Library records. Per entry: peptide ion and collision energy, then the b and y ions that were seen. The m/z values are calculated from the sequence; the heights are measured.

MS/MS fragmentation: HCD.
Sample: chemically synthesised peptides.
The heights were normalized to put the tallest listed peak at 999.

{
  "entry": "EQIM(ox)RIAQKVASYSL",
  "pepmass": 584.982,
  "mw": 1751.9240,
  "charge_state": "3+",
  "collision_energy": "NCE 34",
  "mz_values": [132.102, 219.134, 258.108, 382.197, 394.210, 493.758, 607.340, 618.359, 642.858, 674.329, 686.374, 691.877, 748.419, 787.413, 812.448, 858.450, 895.488, 966.525, 986.509],
  "intensity_values": [999, 856, 226, 24, 14, 18, 48, 40, 22, 62, 27, 85, 102, 65, 44, 108, 24, 19, 249],
  "annotation": ["y1", "y2", "b2", "y3", "b6^2+", "b8^2+", "b10^2+", "y11^2+", "b11^2+", "b5", "b12^2+", "y12^2+", "y13^2+", "b6", "y14^2+", "b7", "y8", "y9", "b8"]
}

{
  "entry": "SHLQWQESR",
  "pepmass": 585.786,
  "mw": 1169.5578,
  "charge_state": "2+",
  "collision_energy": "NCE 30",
  "mz_values": [175.119, 225.098, 262.151, 338.182, 391.194, 466.241, 473.741, 519.252, 542.270, 652.320, 705.331, 780.379, 833.390, 909.421, 946.474, 996.453],
  "intensity_values": [39, 999, 170, 364, 46, 103, 3, 103, 200, 24, 337, 17, 596, 34, 942, 6],
  "annotation": ["y1", "b2", "y2", "b3", "y3", "b4", "y7^2+", "y4", "y8^2+", "b5", "y5", "b6", "y6", "b7", "y7", "b8"]
}

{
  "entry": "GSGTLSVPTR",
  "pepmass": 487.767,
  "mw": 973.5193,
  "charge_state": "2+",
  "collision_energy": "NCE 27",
  "mz_values": [145.061, 175.119, 202.082, 276.167, 303.130, 336.706, 373.219, 387.229, 415.740, 416.214, 459.256, 472.288, 503.246, 559.320, 602.314, 672.404, 773.452, 830.473],
  "intensity_values": [61, 31, 9, 11, 123, 28, 523, 8, 6, 53, 3, 238, 12, 999, 9, 425, 46, 102],
  "annotation": ["b2", "y1", "b3", "y2", "b4", "y6^2+", "y3", "y7^2+", "y8^2+", "b5", "y9^2+", "y4", "b6", "y5", "b7", "y6", "y7", "y8"]
}

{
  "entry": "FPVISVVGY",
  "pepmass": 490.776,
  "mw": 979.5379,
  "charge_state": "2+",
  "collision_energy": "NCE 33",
  "mz_values": [182.081, 239.103, 245.128, 344.197, 457.281, 643.381],
  "intensity_values": [999, 679, 99, 194, 125, 152],
  "annotation": ["y1", "y2", "b2", "b3", "b4", "b6"]
}

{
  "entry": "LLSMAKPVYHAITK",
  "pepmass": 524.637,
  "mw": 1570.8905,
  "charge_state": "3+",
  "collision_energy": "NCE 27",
  "mz_values": [147.113, 227.175, 248.160, 285.174, 314.207, 361.245, 366.706, 432.282, 464.766, 528.814, 564.332, 569.341, 570.815, 606.334, 629.852, 673.368, 713.400, 729.911, 732.404, 831.472, 928.525, 1003.565, 1127.657],
  "intensity_values": [31, 180, 41, 10, 34, 10, 5, 27, 38, 47, 64, 30, 9, 9, 80, 999, 7, 208, 32, 6, 279, 8, 6],
  "annotation": ["y1", "b2", "y2", "y5^2+", "b3", "y3", "y6^2+", "y4", "y8^2+", "y9^2+", "y10^2+", "y5", "b10^2+", "b11^2+", "y11^2+", "y12^2+", "b13^2+", "y13^2+", "y6", "y7", "y8", "b9", "y10"]
}

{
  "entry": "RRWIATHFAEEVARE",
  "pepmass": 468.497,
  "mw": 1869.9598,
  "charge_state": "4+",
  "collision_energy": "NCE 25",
  "mz_values": [148.060, 262.157, 304.162, 307.844, 356.867, 375.199, 380.546, 423.560, 461.262, 466.574, 474.267, 475.733, 534.796, 570.315, 603.310, 634.836, 699.357, 732.352, 803.389],
  "intensity_values": [348, 62, 21, 99, 304, 137, 323, 305, 999, 213, 158, 35, 106, 70, 186, 58, 87, 314, 172],
  "annotation": ["y1", "b6^3+", "y2", "b7^3+", "b8^3+", "y3", "b9^3+", "b10^3+", "b7^2+", "b11^3+", "y4", "y8^2+", "b8^2+", "b9^2+", "y5", "b10^2+", "b11^2+", "y6", "y7"]
}

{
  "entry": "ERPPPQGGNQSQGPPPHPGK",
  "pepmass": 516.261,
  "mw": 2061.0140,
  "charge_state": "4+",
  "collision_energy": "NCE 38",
  "mz_values": [147.113, 204.134, 240.632, 286.151, 289.158, 301.187, 316.679, 365.206, 381.698, 383.204, 410.209, 438.246, 453.225, 467.230, 531.260, 535.299, 574.776, 632.352, 667.316, 705.368, 729.404, 762.389, 786.426, 819.411, 933.454],
  "intensity_values": [353, 362, 192, 99, 115, 999, 120, 116, 128, 618, 262, 144, 125, 774, 489, 322, 173, 966, 176, 137, 280, 121, 519, 141, 134],
  "annotation": ["y1", "y2", "b4^2+", "b2", "b5^2+", "y3", "y6^2+", "y7^2+", "b7^2+", "b3", "b8^2+", "y4", "y14^3+", "b9^2+", "b10^2+", "y5", "b11^2+", "y6", "b13^2+", "b6", "y7", "b7", "y8", "b8", "b9"]
}

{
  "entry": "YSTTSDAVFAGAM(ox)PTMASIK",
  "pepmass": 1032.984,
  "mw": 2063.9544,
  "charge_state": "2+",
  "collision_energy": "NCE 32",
  "mz_values": [147.113, 251.103, 347.229, 418.266, 655.257, 726.294, 747.407, 894.442, 965.479, 1022.501, 1093.538, 1171.527, 1240.606, 1339.675],
  "intensity_values": [166, 108, 162, 236, 106, 151, 338, 306, 139, 685, 620, 108, 999, 315],
  "annotation": ["y1", "b2", "y3", "y4", "b6", "b7", "y7", "y8", "y9", "y10", "y11", "b12", "y12", "y13"]
}

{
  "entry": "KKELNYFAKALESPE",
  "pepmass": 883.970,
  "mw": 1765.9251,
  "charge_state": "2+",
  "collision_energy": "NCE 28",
  "mz_values": [148.060, 245.113, 257.197, 332.145, 386.240, 461.188, 499.324, 561.819, 574.272, 597.338, 613.367, 645.309, 653.880, 718.401, 761.917, 773.404, 776.430, 810.443, 819.922, 844.441, 923.499, 991.509, 994.536, 1122.631, 1154.573, 1193.668, 1268.616, 1306.752, 1381.700, 1435.794, 1510.742, 1522.826],
  "intensity_values": [22, 999, 84, 369, 37, 33, 65, 19, 40, 57, 60, 23, 75, 232, 599, 65, 84, 103, 107, 71, 100, 69, 122, 85, 50, 62, 47, 109, 38, 167, 50, 232],
  "annotation": ["y1", "y2", "b2", "y3", "b3", "y4", "b4", "b9^2+", "y5", "b10^2+", "b5", "y6", "b11^2+", "b12^2+", "b13^2+", "y7", "b6", "b14^2+", "y14^2+", "y8", "b7", "y9", "b8", "b9", "y10", "b10", "y11", "b11", "y12", "b12", "y13", "b13"]
}

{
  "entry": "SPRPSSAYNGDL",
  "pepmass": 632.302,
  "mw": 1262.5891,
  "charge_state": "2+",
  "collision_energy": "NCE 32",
  "mz_values": [132.102, 247.129, 304.150, 341.193, 342.177, 423.709, 480.730, 509.241, 525.278, 566.755, 612.310, 683.347, 846.410, 960.453, 1017.475, 1132.502],
  "intensity_values": [312, 208, 65, 162, 44, 32, 51, 122, 46, 83, 159, 999, 760, 340, 243, 389],
  "annotation": ["y1", "y2", "y3", "b3", "b7^2+", "b8^2+", "b9^2+", "b10^2+", "b5", "b11^2+", "b6", "b7", "b8", "b9", "b10", "b11"]
}